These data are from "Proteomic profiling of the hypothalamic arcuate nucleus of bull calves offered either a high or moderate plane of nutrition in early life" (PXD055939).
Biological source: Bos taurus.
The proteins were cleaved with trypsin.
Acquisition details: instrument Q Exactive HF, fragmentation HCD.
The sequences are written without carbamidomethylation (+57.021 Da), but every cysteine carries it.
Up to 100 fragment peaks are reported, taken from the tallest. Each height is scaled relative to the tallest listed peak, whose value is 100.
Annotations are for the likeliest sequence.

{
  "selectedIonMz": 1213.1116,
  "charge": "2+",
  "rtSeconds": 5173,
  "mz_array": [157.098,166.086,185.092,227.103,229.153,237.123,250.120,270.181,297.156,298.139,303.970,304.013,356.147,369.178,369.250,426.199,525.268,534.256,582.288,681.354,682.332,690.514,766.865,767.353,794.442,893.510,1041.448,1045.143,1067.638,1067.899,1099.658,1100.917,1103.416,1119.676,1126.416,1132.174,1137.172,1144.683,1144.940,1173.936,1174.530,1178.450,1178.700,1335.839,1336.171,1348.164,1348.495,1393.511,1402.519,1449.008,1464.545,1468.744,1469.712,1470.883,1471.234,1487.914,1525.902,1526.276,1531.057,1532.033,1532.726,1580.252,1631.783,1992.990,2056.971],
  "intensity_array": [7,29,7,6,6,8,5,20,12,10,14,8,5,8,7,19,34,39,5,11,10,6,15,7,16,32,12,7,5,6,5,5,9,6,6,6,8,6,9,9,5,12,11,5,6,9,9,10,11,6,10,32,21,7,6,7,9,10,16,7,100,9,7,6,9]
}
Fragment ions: y5 = 682.332, y8 +PM(+15.99)D = 1041.448, y13 = 1532.726, y13²⁺ = 766.865, y14 +V = 1631.783, y18 = 2056.971, b2 +GV = 157.098, b3 +I = 270.181, b4 +V = 369.250, b8 = 794.442, b9 +V = 893.510, y18-CH4SO = 1992.990, internal PAQ = 297.156, internal PAQE = 426.199, internal PAQEV = 525.268
Peptide: GVIVPAQEVPPPTVPM(+15.99)DYSWAR
Match confidence: 90%
Elemental formula: C111H169N27O32S
Calculated mass: 2424.2148 Da
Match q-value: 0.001
Species: Bos taurus
Neutral mass: 2424.209 Da
Stretches of unproven order: G1-V2, P5-E8, P10-V14, P15-D17, Y18-R22